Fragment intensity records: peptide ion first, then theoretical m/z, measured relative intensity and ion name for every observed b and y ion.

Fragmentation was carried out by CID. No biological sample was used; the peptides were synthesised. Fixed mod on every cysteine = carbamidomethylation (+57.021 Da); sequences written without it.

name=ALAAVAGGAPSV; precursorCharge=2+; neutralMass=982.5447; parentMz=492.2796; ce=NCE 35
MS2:
185.128 [25] b2
205.118 [10] y2
256.166 [34] b3
302.171 [352] y3
327.203 [95] b4
373.208 [31] y4
426.271 [633] b5
430.230 [23] y5
487.251 [1] y6
497.308 [58] b6
554.330 [24] b7
558.288 [999] y7
611.351 [38] b8
657.357 [99] y8
682.388 [227] b9
728.394 [30] y9
779.441 [7] b10
799.431 [10] y10
866.473 [37] b11
912.515 [1] y11

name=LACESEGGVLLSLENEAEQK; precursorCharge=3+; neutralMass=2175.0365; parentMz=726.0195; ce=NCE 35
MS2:
238.129 [12] y4++
275.171 [69] y2
345.159 [45] b3
404.214 [227] y3
424.193 [36] y7++
474.202 [140] b4
475.251 [168] y4
561.234 [222] b5
580.793 [176] y10++
604.294 [172] y5
637.335 [75] y11++
686.870 [239] y12++
690.276 [316] b6
718.337 [999] y6
743.891 [128] y14++
747.298 [57] b7
804.319 [111] b8
808.412 [83] y15++
847.379 [461] y7
851.928 [642] y16++
903.388 [676] b9
916.450 [151] y17++
960.463 [110] y8
996.465 [253] y18++
1016.472 [638] b10
1047.495 [222] y9
1129.556 [530] b11
1160.579 [51] y10
1216.588 [170] b12
1273.663 [8] y11
1329.672 [28] b13
1458.714 [25] b14
1572.757 [4] b15
1701.800 [8] b16

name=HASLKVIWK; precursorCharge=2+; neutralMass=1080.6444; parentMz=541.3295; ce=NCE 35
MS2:
205.113 [20] b4++
209.103 [463] b2
269.161 [7] b5++
273.176 [13] y4++
296.135 [72] b3
333.192 [336] y2
337.223 [13] y5++
375.237 [44] b7++
409.219 [102] b4
437.281 [61] y7++
446.276 [228] y3
468.277 [249] b8++
472.800 [250] y8++
545.345 [22] y4
636.383 [120] b6
673.440 [172] y5
749.467 [430] b7
786.524 [148] y6
873.556 [999] y7
935.546 [353] b8
944.593 [335] y8

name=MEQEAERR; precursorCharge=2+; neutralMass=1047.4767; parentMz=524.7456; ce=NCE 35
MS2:
175.119 [318] y1
261.090 [158] b2
266.154 [121] y4++
331.220 [838] y2
389.149 [116] b3
394.704 [999] y6++
459.225 [56] y7++
460.263 [104] y3
518.192 [425] b4
531.300 [216] y4
589.229 [81] b5
660.342 [72] y5
718.271 [271] b6
788.401 [14] y6
874.372 [274] b7
917.444 [25] y7

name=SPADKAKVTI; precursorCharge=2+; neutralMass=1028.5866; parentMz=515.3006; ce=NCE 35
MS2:
185.092 [141] b2
233.150 [374] y2
256.129 [131] b3
266.179 [3] y5++
330.226 [38] y6++
332.218 [43] y3
349.695 [21] b7++
371.156 [268] b4
387.740 [38] y7++
399.229 [134] b8++
423.258 [432] y8++
449.753 [999] b9++
460.313 [88] y4
471.785 [497] y9++
499.251 [109] b5
531.350 [159] y5
570.288 [127] b6
659.445 [280] y6
698.383 [200] b7
774.472 [296] y7
797.452 [500] b8
845.509 [205] y8
898.499 [50] b9
942.562 [3] y9

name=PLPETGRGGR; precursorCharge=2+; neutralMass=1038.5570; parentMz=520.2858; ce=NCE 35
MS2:
175.119 [170] y1
211.144 [46] b2
232.140 [8] y2
289.162 [36] y3
302.170 [84] y6++
376.208 [20] b7++
415.217 [999] y8++
437.239 [55] b4
445.263 [32] y4
471.759 [208] y9++
502.284 [804] y5
538.287 [19] b5
595.309 [14] b6
603.332 [66] y6
732.375 [19] y7
751.410 [38] b7
808.431 [7] b8
829.427 [161] y8
865.453 [328] b9
942.512 [14] y9

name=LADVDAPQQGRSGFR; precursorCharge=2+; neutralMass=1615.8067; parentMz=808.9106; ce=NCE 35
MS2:
300.155 [12] b3
322.187 [2] y2
379.209 [6] y3
399.224 [2] b4
404.215 [3] y7++
466.241 [24] y4
468.244 [9] y8++
514.251 [7] b5
516.770 [45] y9++
552.289 [999] y10++
576.294 [2] b11++
585.288 [5] b6
609.802 [19] y11++
622.342 [3] y5
648.321 [1] b13++
659.337 [284] y12++
679.363 [8] y6
682.341 [2] b7
716.850 [34] y13++
752.369 [8] y14++
810.399 [1] b8
935.481 [2] y8
938.458 [2] b9
995.479 [1] b10
1032.533 [9] y9
1103.570 [5] y10
1151.580 [8] b11
1218.597 [2] y11
1238.612 [4] b12
1295.634 [2] b13
1317.666 [1] y12
1432.693 [1] y13
1442.702 [11] b14
1503.730 [1] y14

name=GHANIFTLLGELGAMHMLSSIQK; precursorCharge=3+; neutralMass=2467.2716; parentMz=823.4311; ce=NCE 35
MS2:
247.130 [17] b5++
266.125 [69] b3
275.171 [34] y2
281.663 [14] y5++
338.205 [36] y6++
371.188 [23] b7++
380.168 [76] b4
388.255 [18] y3
427.730 [36] b8++
472.255 [38] y8++
475.287 [127] y4
484.272 [19] b9++
493.252 [213] b5
562.320 [219] y5
573.294 [78] y10++
577.304 [168] b11++
601.805 [217] y11++
640.320 [105] b6
658.347 [182] y12++
675.404 [210] y6
697.875 [113] b14++
722.868 [92] y13++
741.368 [228] b7
751.379 [375] y14++
806.444 [999] y7
854.452 [101] b8
864.463 [134] y16++
897.445 [68] b17++
914.987 [81] y17++
943.503 [231] y8
953.987 [57] b18++
967.536 [164] b9
988.521 [959] y18++
997.503 [199] b19++
1024.557 [31] b10
1045.063 [98] y19++
1074.543 [188] y9
1097.561 [81] b21++
1102.084 [519] y20++
1145.581 [54] y10
1153.600 [90] b11
1161.590 [88] b22++
1202.602 [259] y11
1266.684 [41] b12
1315.686 [79] y12
1323.706 [32] b13
1394.743 [23] b14
1444.729 [35] y13
1501.750 [77] y14
1614.834 [27] y15
1906.967 [6] b18

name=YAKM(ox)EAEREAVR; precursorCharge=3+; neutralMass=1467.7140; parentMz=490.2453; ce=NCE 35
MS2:
173.116 [1] y3++
175.119 [43] y1
182.105 [1] b3++
235.108 [86] b2
237.637 [1] y4++
255.623 [1] b4++
274.187 [7] y2
320.144 [1] b5++
345.224 [41] y3
355.663 [1] b6++
363.203 [29] b3
380.209 [20] y6++
415.728 [349] y7++
420.184 [2] b7++
474.267 [35] y4
480.249 [193] y8++
498.234 [4] b8++
510.238 [14] b4
553.767 [408] y9++
562.756 [18] b9++
598.274 [44] b10++
617.814 [999] y10++
630.368 [13] y5
639.281 [65] b5
647.808 [72] b11++
653.333 [430] y11++
710.318 [5] b6
759.411 [1] y6
830.448 [3] y7
839.360 [10] b7
959.490 [1] y8
995.461 [1] b8
1124.504 [1] b9
1195.541 [1] b10

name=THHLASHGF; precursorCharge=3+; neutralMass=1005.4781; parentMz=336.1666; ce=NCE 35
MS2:
120.061 [211] b2++
166.086 [96] y1
188.590 [21] b3++
223.108 [135] y2
224.103 [18] y4++
239.114 [999] b2
245.132 [43] b4++
259.622 [9] y5++
280.651 [125] b5++
316.164 [300] y6++
324.167 [75] b6++
360.167 [12] y3
376.173 [219] b3
384.693 [84] y7++
392.696 [132] b7++
421.207 [203] b8++
447.199 [109] y4
453.222 [213] y8++
489.257 [16] b4
518.236 [128] y5
560.294 [10] b5
631.320 [28] y6
647.326 [7] b6
768.379 [1] y7